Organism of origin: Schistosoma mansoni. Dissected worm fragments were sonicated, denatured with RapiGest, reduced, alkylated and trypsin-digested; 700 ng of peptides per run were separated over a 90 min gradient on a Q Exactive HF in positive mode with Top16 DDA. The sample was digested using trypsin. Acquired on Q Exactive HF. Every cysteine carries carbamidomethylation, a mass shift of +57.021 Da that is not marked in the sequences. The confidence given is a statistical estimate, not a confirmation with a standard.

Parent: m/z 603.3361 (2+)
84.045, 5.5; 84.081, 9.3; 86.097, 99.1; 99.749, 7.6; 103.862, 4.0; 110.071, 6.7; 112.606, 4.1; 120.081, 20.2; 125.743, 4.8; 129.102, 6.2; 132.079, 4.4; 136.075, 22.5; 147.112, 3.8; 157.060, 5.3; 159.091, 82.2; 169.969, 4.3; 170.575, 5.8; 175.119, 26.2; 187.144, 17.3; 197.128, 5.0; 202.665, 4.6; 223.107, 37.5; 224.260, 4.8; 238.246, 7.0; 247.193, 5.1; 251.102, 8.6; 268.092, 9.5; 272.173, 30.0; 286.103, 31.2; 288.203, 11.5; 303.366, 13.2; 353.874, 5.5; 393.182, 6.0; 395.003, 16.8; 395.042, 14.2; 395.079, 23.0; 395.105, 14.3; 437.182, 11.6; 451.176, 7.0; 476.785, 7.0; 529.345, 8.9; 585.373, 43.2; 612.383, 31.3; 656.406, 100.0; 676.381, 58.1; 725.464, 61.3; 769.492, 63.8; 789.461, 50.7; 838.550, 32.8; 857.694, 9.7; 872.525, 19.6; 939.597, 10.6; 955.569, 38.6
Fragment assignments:
175.12  y1 +R
272.17  y2 +P
585.37  y5 +TLV
656.41  y6 +A
769.49  y7 +L
955.57  y8 +W
251.10  b2 +SY
437.18  b3 +W
223.11  a2
197.13  internal VP
86.10  Imm-L/I
136.08  Imm-Y
159.09  Imm-W
Assignment: SYWLATLVPR - 99%
Elemental formula: C58H88N14O14
Calculated monoisotopic mass: 1204.6604 Da
Bond coverage: 6 of 9
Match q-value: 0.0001
Protein's organism: Schistosoma mansoni
Measured neutral mass: 1204.658 Da
Order not fixed by the main ion series: S1-Y2, T6-V8